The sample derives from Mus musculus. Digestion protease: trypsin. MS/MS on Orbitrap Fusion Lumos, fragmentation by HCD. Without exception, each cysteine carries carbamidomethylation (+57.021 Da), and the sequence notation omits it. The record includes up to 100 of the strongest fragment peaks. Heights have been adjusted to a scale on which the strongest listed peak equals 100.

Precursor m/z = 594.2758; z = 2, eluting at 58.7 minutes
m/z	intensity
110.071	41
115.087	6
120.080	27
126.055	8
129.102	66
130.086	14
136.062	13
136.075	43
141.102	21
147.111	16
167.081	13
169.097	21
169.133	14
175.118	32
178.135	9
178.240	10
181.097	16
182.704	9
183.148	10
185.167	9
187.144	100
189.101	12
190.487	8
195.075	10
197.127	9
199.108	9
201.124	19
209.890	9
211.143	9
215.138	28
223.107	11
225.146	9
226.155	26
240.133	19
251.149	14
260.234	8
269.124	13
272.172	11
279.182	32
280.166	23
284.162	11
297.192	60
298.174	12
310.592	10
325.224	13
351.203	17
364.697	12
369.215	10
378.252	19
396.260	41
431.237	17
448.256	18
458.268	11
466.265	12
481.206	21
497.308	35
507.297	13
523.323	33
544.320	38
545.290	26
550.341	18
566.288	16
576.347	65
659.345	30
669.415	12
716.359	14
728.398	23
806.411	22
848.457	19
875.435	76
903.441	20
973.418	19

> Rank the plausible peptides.
TLS(+79.97)FDLQQR (high)

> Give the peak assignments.
- imm(F), 120.08
- y1, 175.12
- a2, 187.14
- b2-H2O, 197.13
- b2, 215.14
- b3-H3PO4, 284.16
- y3, 431.24
- y4, 544.32
- prec-H3PO4^2+, 545.29
- y5, 659.35
- y6, 806.41
- y7-H3PO4, 875.44
- y7, 973.42

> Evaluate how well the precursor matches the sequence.
Compared with the calculated m/z (594.2765), the error amounts to -1.1 ppm.

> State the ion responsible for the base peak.
The ion a2 gives the peak at m/z 187.144; it corresponds to the first 2 residues (TL), charge 1+, minus CO.

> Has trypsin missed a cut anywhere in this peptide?
Zero.

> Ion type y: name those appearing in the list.
y1, y3, y4, y5, y6 and y7.